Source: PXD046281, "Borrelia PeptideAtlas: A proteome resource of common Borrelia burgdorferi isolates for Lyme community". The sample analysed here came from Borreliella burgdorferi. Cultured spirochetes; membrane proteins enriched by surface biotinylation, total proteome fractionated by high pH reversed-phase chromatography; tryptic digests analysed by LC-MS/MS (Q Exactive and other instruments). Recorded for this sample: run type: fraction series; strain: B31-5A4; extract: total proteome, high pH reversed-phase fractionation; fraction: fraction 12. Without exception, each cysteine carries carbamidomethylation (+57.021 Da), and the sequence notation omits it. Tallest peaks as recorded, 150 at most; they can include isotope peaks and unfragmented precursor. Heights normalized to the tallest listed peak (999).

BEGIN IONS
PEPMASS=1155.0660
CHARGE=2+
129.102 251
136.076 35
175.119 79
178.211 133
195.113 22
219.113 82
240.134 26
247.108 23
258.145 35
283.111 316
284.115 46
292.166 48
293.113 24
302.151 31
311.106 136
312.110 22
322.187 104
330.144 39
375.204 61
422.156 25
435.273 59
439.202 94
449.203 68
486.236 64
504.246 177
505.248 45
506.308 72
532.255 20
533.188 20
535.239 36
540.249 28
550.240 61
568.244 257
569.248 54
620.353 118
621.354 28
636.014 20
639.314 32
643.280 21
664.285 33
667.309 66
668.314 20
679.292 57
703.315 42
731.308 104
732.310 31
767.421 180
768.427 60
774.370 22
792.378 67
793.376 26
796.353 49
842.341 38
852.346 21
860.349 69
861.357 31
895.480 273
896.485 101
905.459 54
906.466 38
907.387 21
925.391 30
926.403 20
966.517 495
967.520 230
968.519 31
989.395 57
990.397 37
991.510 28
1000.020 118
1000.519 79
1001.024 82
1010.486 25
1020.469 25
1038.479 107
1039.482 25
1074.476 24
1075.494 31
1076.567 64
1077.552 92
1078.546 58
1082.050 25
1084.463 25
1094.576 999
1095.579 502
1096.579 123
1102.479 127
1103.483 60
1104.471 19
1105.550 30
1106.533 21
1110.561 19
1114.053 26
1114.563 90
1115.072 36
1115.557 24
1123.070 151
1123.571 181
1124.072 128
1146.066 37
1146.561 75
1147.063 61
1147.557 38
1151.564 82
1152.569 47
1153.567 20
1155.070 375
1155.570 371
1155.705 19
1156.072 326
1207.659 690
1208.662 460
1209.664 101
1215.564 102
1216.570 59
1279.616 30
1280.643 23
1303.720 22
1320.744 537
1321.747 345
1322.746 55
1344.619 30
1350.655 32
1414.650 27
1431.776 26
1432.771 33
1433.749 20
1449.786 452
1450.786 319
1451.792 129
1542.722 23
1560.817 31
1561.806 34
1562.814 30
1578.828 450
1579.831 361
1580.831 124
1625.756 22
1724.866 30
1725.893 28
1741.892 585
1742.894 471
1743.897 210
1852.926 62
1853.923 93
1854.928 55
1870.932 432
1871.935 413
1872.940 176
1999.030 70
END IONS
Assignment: M[Oxidation]YKEYEELIQAQFNAIFR
Probability: 0.99
Runners-up: n/a
Modifications: oxidation on M1; Theoretical neutral mass: 2308.1198 Da; Mass error: -1.0 ppm; Explained intensity: 90%; Order not fixed by the main ion series: M1-Y2
Fragment matches: 175.119 y1 | 322.187 y2 | 435.273 y3 | 506.308 y4 | 620.353 y5 | 767.421 y6 | 895.480 y7 | 966.517 y8 | 1094.576 y9 | 1207.659 y10 | 1320.744 y11 | 1449.786 y12 | 1578.828 y13 | 1741.892 y14 | 1870.932 y15 | 1999.030 y16 | 1000.020 y16++ | 311.106 b2 | 439.202 b3 | 568.244 b4 | 731.308 b5 | 860.349 b6 | 989.395 b7 | 1102.479 b8 | 1215.564 b9 | 1414.650 b11 | 1542.722 b12 | 1077.552 y9-NH3 | 1303.720 y11-NH3 | 1431.776 y12-H2O | 1432.771 y12-NH3 | 1560.817 y13-H2O | 1561.806 y13-NH3 | 1724.866 y14-NH3 | 1852.926 y15-H2O | 1853.923 y15-NH3 | 991.510 y16-NH3++ | 247.108 b2-CH4SO | 375.204 b3-CH4SO | 504.246 b4-CH4SO | 667.309 b5-CH4SO | 796.353 b6-CH4SO | 842.341 b6-H2O | 925.391 b7-CH4SO | 1038.479 b8-CH4SO | 1084.463 b8-H2O | 1151.564 b9-CH4SO | 1279.616 b10-CH4SO | 1350.655 b11-CH4SO | 283.111 a2 | 540.249 a4 | 703.315 a5 | 1074.476 a8 | 1123.070 precursor-CH4SO++ | 1146.066 precursor-H2O++ | 1146.561 precursor-NH3++ | 1155.070 precursor++ | 240.134 internal KE-H2O | 258.145 internal KE | 292.166 internal YK | 293.113 internal EY | 422.156 internal EYE | 535.239 internal YEEL | 136.076 Imm-Y | 284.115 a2 isotope | 312.110 b2 isotope | 505.248 b4-CH4SO isotope | 569.248 b4 isotope | 621.354 y5 isotope | 668.314 b5-CH4SO isotope | 732.310 b5 isotope | 768.427 y6 isotope | 861.357 b6 isotope | 896.485 y7 isotope | 926.403 b7-CH4SO isotope | 967.520 y8 isotope | 968.519 y8 2nd isotope | 990.397 b7 isotope | 1000.519 y16++ isotope | 1001.024 y16++ 2nd isotope | 1039.482 b8-CH4SO isotope | 1075.494 a8 isotope | 1078.546 y9-NH3 isotope | 1095.579 y9 isotope | 1096.579 y9 2nd isotope | 1103.483 b8 isotope | 1104.471 b8 2nd isotope | 1123.571 precursor-CH4SO++ isotope | 1124.072 precursor-CH4SO++ 2nd isotope | 1147.063 precursor-NH3++ isotope | 1147.557 precursor-NH3++ 2nd isotope | 1152.569 b9-CH4SO isotope | 1153.567 b9-CH4SO 2nd isotope | 1155.570 precursor++ isotope | 1156.072 precursor++ 2nd isotope | 1208.662 y10 isotope | 1209.664 y10 2nd isotope | 1216.570 b9 isotope | 1321.747 y11 isotope | 1322.746 y11 2nd isotope | 1450.786 y12 isotope | 1451.792 y12 2nd isotope | 1562.814 y13-NH3 isotope | 1579.831 y13 isotope | 1580.831 y13 2nd isotope | 1725.893 y14-NH3 isotope | 1742.894 y14 isotope | 1743.897 y14 2nd isotope | 1854.928 y15-NH3 isotope | 1871.935 y15 isotope | 1872.940 y15 2nd isotope